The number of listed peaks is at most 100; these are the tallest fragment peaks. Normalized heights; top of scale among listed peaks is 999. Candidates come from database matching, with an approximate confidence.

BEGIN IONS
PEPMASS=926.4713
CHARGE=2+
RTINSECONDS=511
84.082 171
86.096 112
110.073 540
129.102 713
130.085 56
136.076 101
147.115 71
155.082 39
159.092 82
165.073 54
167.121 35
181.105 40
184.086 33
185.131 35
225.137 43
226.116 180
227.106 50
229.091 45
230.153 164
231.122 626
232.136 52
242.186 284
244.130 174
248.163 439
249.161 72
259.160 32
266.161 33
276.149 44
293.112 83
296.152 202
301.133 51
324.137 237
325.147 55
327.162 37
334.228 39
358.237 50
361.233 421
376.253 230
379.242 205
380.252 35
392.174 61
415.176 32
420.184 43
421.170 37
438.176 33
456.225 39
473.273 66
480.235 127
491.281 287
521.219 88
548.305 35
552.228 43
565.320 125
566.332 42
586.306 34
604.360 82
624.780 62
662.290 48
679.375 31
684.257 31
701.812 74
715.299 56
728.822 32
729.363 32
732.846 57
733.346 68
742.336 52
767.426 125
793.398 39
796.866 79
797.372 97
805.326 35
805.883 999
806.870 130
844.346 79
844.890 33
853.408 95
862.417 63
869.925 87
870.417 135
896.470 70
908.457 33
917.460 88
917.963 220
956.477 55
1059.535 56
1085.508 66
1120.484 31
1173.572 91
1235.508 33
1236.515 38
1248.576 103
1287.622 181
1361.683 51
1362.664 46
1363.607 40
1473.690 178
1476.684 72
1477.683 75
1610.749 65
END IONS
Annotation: 84.082 = imm. K-NH3 | 86.096 = imm. L/I | 110.073 = imm. H | 129.102 = y1-H2O | 130.085 = y1-NH3 | 136.076 = imm. Y | 147.115 = y1 | 159.092 = imm. W | 229.091 = internal NN | 230.153 = y2-H2O | 242.186 = b2 | 244.130 = internal DK | 248.163 = y2 | 266.161 = internal KH | 293.112 = internal YE | 301.133 = internal WN | 358.237 = y3-H2O | 361.233 = b3-H2O | 376.253 = y3 | 379.242 = b3 | 380.252 = b3 13C | 392.174 = internal YID | 415.176 = internal WNN | 473.273 = y4-H2O | 491.281 = y4 | 521.219 = internal EYID | 548.305 = b4-NH3 | 552.228 = internal HWNN | 565.320 = b4 | 566.332 = b4 13C | 604.360 = y5 | 624.780 = b9^2 | 679.375 = b5 | 728.822 = y11-NH3^2 | 767.426 = y6 | 793.398 = b6 | 796.866 = y12-H2O^2 | 797.372 = y12-NH3^2 | 805.883 = y12^2 | 844.890 = b13-NH3^2 | 853.408 = b13^2 | 869.925 = y13^2 | 870.417 = y13^2 13C | 896.470 = y7 | 917.460 = precursor-H2O^2 | 917.963 = precursor-NH3^2 | 956.477 = b7 | 1059.535 = y8 | 1085.508 = b8 | 1173.572 = y9 | 1248.576 = b9 | 1287.622 = y10 | 1361.683 = b10 | 1362.664 = b10 13C | 1473.690 = y11 | 1476.684 = b11 | 1477.683 = b11 13C | 1610.749 = y12
Interpretation: IKHWNNYEYIDKTK
Reliability: very strong, 99%
Molecular formula: C86H126N22O24
Monoisotopic mass: 1850.9315 Da
Mass error: -1.9 ppm
Explained intensity: 72%
Bonds covered: 13 of 13
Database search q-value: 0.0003
Protein match: Multiple inositol polyphosphate phosphatase 1 (100578307, A0A7M7G9X0)
Position in protein: 113-126
Protein's organism: Apis mellifera
Precursor neutral mass: 1850.928 Da
Order taken from the database: none

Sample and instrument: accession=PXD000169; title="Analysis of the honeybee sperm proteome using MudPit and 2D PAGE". Organism of origin: Apis mellifera. The study catalogues the proteins of honeybee sperm. Sperm was separated from seminal fluid of pooled ejaculates from sexually mature males and analysed by 2D PAGE with LC-MS of spots and by gel-free MudPIT. Sample conditions: material: sperm; time: adult male, 2-3 weeks after emergence; method: MudPIT, strong cation exchange then C18, Agilent QTOF. The protease here was trypsin.